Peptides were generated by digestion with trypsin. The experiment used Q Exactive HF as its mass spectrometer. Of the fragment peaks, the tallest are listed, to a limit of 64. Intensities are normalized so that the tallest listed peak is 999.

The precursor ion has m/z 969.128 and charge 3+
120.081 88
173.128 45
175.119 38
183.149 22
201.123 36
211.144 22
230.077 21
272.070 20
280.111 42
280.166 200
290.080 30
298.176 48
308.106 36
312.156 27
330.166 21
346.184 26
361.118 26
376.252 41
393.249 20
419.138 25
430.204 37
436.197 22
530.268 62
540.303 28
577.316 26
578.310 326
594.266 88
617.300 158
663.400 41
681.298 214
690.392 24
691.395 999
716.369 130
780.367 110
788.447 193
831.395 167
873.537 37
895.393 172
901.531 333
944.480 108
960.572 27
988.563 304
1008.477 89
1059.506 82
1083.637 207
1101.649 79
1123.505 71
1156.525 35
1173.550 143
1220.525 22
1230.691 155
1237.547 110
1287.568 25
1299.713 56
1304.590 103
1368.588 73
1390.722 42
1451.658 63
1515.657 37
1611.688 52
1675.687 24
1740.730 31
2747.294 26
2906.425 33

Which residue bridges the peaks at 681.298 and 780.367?
Measured gap 99.069 versus residue mass 99.068: a match to valine (V).

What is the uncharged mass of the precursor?
Using (m/z − 1.00728) × 3, the mass is 2904.362 Da.

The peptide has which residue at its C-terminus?
It is arginine (R).

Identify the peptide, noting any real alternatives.
(+304.21)-ASDLPLSIEC(+57.02)FMNDIDVSGTM(+15.99)NR (prob. 99%)

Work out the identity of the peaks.
120.081 = imm(F) | 173.128 = internal-LS-CO | 175.119 = y1 | 183.149 = internal-LP-CO | 201.123 = internal-LS | 211.144 = internal-LP | 230.077 = internal-ND | 272.070 = internal-EC(+57.02)-H2O | 280.111 = internal-C(+57.02)F-CO | 280.166 = internal-PLS-H2O | 290.080 = internal-EC(+57.02) | 298.176 = internal-PLS | 308.106 = internal-C(+57.02)F | 312.156 = internal-SIE-H2O | 330.166 = internal-SIE | 361.118 = internal-MND | 376.252 = b1 | 436.197 = y3 | 530.268 = y5-CH4SO | 540.303 = internal-PLSIE | 578.310 = b3 | 594.266 = y5 | 617.300 = y6-CH4SO | 663.400 = a4 | 681.298 = y6 | 691.395 = b4 | 716.369 = y7-CH4SO | 780.367 = y7 | 788.447 = b5 | 831.395 = y8-CH4SO | 873.537 = a6 | 895.393 = y8 | 901.531 = b6 | 944.480 = y9-CH4SO | 960.572 = a7 | 988.563 = b7 | 1008.477 = y9 | 1059.506 = y10-CH4SO | 1083.637 = b8-H2O | 1101.649 = b8 | 1123.505 = y10 | 1173.550 = y11-CH4SO | 1220.525 = y11-NH3 | 1230.691 = b9 | 1237.547 = y11 | 1304.590 = y12-CH4SO | 1368.588 = y12 | 1390.722 = b10 | 1451.658 = y13-CH4SO | 1515.657 = y13 | 1611.688 = y14-CH4SO | 1675.687 = y14 | 1740.730 = y15-CH4SO